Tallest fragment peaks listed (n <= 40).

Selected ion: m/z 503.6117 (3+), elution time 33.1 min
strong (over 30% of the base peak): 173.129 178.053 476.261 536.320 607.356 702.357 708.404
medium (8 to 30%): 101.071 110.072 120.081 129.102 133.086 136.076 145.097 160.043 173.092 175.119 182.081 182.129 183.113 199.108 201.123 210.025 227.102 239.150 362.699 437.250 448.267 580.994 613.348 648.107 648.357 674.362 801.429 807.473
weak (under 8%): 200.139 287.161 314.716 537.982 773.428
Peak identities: imm(F) 120.081, imm(Y) 136.076, TA-CO internal 145.097, TA internal 173.092, VT-CO internal 173.129, y1 182.081, VT-H2O internal 183.113, PE-CO internal 199.108, VT internal 201.123, PE internal 227.102, b5²⁺ 287.161, y3 437.250, a4 448.267, b4 476.261, y4 536.320, y5 607.356, a6 674.362, b6 702.357, y6 708.404, a7 773.428, b7 801.429, y7 807.473
Proposed peptide: RFTAPEVTAVRVY (0.99)
Formula: C69H109N19O19
Precursor error: -1.0 ppm
Explained intensity: 71%
Bond coverage: 8 of 12
Neutral mass: 1507.813 Da

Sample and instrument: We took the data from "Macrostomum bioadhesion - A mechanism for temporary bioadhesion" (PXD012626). The sample comes from Macrostomum lignano. Sample conditions: strain: DV1; material: adhesive footprints. The peptides come from proteins digested with chymotrypsin. The spectra come from Q Exactive, and fragmentation was by HCD.